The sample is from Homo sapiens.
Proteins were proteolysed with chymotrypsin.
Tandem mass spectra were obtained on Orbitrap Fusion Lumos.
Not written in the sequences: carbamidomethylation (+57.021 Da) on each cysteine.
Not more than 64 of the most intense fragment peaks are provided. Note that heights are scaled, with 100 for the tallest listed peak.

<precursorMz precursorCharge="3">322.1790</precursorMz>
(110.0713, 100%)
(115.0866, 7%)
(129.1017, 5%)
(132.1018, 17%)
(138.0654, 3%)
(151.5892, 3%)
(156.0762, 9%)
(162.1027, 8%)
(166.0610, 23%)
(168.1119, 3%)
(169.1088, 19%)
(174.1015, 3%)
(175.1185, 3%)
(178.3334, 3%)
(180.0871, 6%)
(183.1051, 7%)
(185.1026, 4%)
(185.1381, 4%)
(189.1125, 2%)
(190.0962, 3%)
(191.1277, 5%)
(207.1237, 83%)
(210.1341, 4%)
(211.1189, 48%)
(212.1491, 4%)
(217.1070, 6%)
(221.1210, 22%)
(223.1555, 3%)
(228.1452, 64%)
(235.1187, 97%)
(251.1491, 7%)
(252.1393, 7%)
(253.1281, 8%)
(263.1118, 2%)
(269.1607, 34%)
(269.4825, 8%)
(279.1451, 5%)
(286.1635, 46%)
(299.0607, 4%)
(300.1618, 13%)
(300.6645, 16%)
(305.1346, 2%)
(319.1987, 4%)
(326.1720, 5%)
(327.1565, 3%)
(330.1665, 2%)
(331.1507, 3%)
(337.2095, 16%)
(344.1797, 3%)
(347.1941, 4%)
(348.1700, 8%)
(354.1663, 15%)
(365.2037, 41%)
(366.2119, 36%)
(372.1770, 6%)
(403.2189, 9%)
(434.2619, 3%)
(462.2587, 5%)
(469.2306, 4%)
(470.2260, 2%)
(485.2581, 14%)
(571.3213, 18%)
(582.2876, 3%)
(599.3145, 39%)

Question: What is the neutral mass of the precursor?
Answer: 963.515 Da. Working: subtract the proton mass 1.00728 from the m/z, then multiply by 3.

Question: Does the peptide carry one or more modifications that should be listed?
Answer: No reportable modification.

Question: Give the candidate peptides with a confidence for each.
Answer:
  ARHPHPHL [confident]

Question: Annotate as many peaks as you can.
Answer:
132.1018: y1
269.1607: y2
366.2119: y3
252.1393: y4++
300.6645: y5++
228.1452: b2
365.2037: b3
183.1051: b3++
462.2587: b4
599.3145: b5
300.1618: b5++
251.1491: y2-H2O
485.2581: y4-H2O
210.1341: b2-H2O
211.1189: b2-NH3
347.1941: b3-H2O
174.1015: b3-H2O++
582.2876: b5-NH3
337.2095: a3
434.2619: a4
571.3213: a5
207.1237: internal HP-CO
235.1187: internal HP
372.1770: internal HPH
469.2306: internal HPHP
110.0713: imm(H)

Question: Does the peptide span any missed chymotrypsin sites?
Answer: Zero missed sites.